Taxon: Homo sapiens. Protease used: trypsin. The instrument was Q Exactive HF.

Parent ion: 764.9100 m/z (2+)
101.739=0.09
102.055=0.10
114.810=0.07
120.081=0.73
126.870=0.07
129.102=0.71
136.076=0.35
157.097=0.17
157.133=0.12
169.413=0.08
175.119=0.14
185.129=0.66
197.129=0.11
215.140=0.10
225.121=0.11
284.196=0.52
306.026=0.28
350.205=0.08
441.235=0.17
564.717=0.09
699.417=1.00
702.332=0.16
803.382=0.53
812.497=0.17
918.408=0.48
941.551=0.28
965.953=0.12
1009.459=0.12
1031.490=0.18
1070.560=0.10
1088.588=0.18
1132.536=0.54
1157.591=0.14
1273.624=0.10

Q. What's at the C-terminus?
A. R = arginine.

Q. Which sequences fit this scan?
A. ALVITLDTPVC[Carbamidomethyl]GNR (confident)

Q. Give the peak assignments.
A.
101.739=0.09 ?
102.055=0.10 ?
114.810=0.07 ?
120.081=0.73 ?
126.870=0.07 ?
129.102=0.71 ?
136.076=0.35 ?
157.097=0.17 ?
157.133=0.12 a2
169.413=0.08 ?
175.119=0.14 y1
185.129=0.66 b2
197.129=0.11 ?
215.140=0.10 ?
225.121=0.11 ?
284.196=0.52 b3
306.026=0.28 ?
350.205=0.08 ?
441.235=0.17 ?
564.717=0.09 ?
699.417=1.00 ?
702.332=0.16 y6
803.382=0.53 y7
812.497=0.17 ?
918.408=0.48 y8
941.551=0.28 ?
965.953=0.12 ?
1009.459=0.12 ?
1031.490=0.18 y9
1070.560=0.10 ?
1088.588=0.18 ?
1132.536=0.54 y10
1157.591=0.14 ?
1273.624=0.10 ?

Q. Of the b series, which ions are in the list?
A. b2 and b3.

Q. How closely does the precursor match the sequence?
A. Compared with the calculated m/z (764.9112), the error amounts to -1.6 ppm.

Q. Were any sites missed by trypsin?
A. The peptide contains none.